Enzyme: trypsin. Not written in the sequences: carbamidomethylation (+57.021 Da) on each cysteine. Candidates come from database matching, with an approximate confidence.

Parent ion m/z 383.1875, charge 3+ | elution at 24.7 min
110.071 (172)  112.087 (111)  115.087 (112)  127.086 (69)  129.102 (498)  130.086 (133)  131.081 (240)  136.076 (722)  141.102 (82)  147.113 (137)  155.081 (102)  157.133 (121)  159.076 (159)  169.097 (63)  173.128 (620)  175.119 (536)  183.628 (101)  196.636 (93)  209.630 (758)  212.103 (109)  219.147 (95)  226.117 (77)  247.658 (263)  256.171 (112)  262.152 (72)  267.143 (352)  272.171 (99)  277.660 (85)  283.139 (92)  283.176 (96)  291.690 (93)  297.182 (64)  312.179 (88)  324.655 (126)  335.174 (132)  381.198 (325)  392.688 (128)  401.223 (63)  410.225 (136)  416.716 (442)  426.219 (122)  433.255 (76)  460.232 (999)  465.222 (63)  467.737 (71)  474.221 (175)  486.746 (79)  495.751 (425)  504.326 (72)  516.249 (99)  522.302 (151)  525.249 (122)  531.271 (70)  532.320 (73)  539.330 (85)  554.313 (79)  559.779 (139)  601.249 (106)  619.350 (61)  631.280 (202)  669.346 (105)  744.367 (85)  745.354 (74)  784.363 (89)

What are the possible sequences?
* SIYDDKNHR [near certain]

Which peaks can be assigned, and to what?
110.071,imm. H
112.087,imm. R-NH3
136.076,imm. Y
173.128,a2
175.119,y1
277.660,y4++
312.179,y2
335.174,y5++
392.688,y6++
426.219,y3
465.222,y7-H2O++
474.221,y7++
554.313,y4
669.346,y5
784.363,y6

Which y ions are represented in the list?
y1, y2, y3, y4, y5, y6 and y7.

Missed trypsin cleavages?
1 found, after K6.

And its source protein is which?
Excitatory amino acid transporter 2 (Slc1a2, P43006), residues 520 to 528 (other genes whose proteins hold it: 1).